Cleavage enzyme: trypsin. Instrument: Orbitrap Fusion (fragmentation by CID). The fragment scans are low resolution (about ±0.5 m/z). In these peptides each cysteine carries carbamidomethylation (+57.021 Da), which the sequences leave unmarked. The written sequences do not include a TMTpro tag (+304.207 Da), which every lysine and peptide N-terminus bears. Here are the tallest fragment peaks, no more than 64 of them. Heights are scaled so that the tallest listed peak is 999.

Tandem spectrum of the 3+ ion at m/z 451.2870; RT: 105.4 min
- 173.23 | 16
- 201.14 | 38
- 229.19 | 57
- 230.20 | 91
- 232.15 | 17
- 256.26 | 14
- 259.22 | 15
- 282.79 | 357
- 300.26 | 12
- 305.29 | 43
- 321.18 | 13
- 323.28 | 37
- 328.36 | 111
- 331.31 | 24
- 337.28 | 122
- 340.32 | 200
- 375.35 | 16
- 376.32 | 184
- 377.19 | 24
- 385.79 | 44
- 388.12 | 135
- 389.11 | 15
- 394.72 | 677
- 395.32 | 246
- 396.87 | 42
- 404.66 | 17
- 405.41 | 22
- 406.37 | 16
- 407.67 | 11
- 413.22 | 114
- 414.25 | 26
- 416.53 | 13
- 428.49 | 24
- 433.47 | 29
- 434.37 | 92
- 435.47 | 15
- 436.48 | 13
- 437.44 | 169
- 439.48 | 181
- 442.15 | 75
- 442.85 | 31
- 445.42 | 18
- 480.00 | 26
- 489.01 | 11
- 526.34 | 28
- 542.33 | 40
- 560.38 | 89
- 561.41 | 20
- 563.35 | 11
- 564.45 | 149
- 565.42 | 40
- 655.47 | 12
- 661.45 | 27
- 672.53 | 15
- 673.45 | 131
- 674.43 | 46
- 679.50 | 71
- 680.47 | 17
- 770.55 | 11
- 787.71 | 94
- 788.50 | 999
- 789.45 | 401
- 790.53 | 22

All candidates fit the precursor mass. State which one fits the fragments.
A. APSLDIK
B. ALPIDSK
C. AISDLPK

(A)

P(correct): 90%
Peak assignments:
mz,ion
788.50,b5
394.72,b5 2+
789.45,b5 13C
282.79,y2 2+
340.32,y3 2+
376.32,b1
564.45,y2
673.45,b4
337.28,b4 2+
328.36,b4-H2O 2+
434.37,y1-NH3
560.38,b3
679.50,y3
674.43,b4 13C
385.79,b5-H2O 2+
396.87,y4 2+
542.33,b3-H2O
565.42,y2 13C
661.45,y3-H2O
377.19,b1 13C
561.41,b3 13C
680.47,y3 13C
435.47,y1-NH3 13C